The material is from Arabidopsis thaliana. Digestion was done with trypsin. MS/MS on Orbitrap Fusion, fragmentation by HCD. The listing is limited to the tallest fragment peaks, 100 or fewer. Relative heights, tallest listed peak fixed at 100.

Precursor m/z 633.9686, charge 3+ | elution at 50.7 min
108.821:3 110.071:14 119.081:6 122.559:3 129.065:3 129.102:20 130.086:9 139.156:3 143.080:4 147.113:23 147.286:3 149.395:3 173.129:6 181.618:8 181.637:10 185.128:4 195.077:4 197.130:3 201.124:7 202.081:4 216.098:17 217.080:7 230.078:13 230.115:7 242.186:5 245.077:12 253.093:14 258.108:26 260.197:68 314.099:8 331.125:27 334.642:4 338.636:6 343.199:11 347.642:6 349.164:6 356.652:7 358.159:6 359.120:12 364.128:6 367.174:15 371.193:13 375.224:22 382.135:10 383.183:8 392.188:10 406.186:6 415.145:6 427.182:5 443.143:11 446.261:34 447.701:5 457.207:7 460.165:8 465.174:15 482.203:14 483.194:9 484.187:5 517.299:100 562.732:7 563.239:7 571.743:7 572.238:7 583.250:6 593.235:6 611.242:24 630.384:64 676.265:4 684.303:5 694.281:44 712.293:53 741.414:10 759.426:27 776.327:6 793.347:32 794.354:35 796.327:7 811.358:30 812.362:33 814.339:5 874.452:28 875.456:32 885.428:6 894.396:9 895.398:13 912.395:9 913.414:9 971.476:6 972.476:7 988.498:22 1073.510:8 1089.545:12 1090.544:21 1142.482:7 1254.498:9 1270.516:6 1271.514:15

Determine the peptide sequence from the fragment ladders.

Precursor (3+) at m/z 633.9686: neutral mass 1898.884 Da.

y ladder, starting at 19.018 for water plus a proton, read from the C-terminus:
y1 147.113: +128.095 = K
y2 260.197: +113.084 = L/I
y3 375.224: +115.027 = D
y4 446.261: +71.037 = A
y5 517.299: +71.038 = A
y6 630.384: +113.085 = L/I
y7 759.426: +129.042 = E
y8 874.452: +115.026 = D
y9 988.498: +114.046 = N
y10 1089.545: +101.047 = T
Step from the last y ion to MH+: 810.35 = a stretch of undetermined residues

With a proton (1.007) as the starting point, the b ladder from the N-terminus reads:
b2 230.115: +229.108 = a gap, perhaps Q + T
b3 367.174: +137.059 = H
b4 482.203: +115.029 = D
b5 611.242: +129.039 = E
b6 712.293: +101.051 = T
b7 811.358: +99.065 = V
b8 912.395: +101.037 = T
b(n) 1270.516: +358.121 = a stretch of undetermined residues

Partial sequence: <gap 229.108>HDETVTNDELAADLK. I and L are not distinguished.

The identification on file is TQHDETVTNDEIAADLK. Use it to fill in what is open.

TQ weighs 229.106, for the gap of 229.108.
Peptide mass: 1898.886 Da (calculated).

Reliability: almost certain
Peak identities:
m/z 147.113: y1
m/z 260.197: y2
m/z 375.224: y3
m/z 446.261: y4
m/z 517.299: y5
m/z 630.384: y6
m/z 759.426: y7
m/z 874.452: y8
m/z 988.498: y9
m/z 1089.545: y10
m/z 230.115: b2
m/z 367.174: b3
m/z 482.203: b4
m/z 611.242: b5
m/z 712.293: b6
m/z 356.652: b6^2
m/z 811.358: b7
m/z 406.186: b7^2
m/z 912.395: b8
m/z 1270.516: b11
m/z 129.102: y1-H2O
m/z 130.086: y1-NH3
m/z 242.186: y2-H2O
m/z 741.414: y7-H2O
m/z 971.476: y9-NH3
m/z 349.164: b3-H2O
m/z 465.174: b4-NH3
m/z 593.235: b5-H2O
m/z 694.281: b6-H2O
m/z 347.642: b6-H2O^2
m/z 793.347: b7-H2O
m/z 894.396: b8-H2O
m/z 447.701: b8-H2O^2
m/z 562.732: b10-NH3^2
m/z 583.250: a5
m/z 143.080: int(AA)
m/z 173.129: int(TV-CO)
m/z 185.128: int(IA)
m/z 201.124: int(TV)
m/z 202.081: int(ND-CO)
m/z 216.098: int(TN)
m/z 217.080: int(DE-CO)
m/z 230.078: int(ND)
m/z 245.077: int(DE)
m/z 253.093: int(HD)
m/z 258.108: int(AAD)
m/z 331.125: int(TND)
m/z 358.159: int(DEI)
m/z 359.120: int(NDE)
m/z 364.128: int(HDE-H2O)
m/z 371.193: int(IAAD)
m/z 382.135: int(HDE)
m/z 460.165: int(TNDE)
m/z 110.071: imm(H)
m/z 563.239: b10-NH3^2 13C
m/z 972.476: y9-NH3 13C